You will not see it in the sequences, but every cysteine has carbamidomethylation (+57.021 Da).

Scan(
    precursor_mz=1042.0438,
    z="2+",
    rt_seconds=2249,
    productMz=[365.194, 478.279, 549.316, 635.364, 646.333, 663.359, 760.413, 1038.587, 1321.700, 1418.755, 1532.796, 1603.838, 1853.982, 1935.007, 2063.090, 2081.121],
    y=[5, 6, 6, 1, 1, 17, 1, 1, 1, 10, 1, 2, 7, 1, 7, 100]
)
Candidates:
1. VQHIAN(deam)PPADGSSIAYTLVK picked at isotope +1 (very likely, 85%)
2. something else (long shot, 15%)
Bonds covered: 6 of 19 | Observed mass: 2082.073 Da (M+1 peak) | Stretches of unproven order: V1-H3, P8-D10, G11-K20
Fragment ions: b3 at 365.194; b4 at 478.279; b5 at 549.316; b6-H2O at 646.333; y10 at 1038.587; y13 at 1321.700; y14 at 1418.755

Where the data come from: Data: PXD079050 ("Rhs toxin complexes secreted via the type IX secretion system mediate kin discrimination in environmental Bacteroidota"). This one is from Chryseobacterium nematophagum. Sample conditions: material: culture supernatant (secreted proteins); genotype: wild type; time: overnight culture; extract: TCA precipitation. Peptides were produced with trypsin as the protease. Instrument of acquisition: timsTOF HT.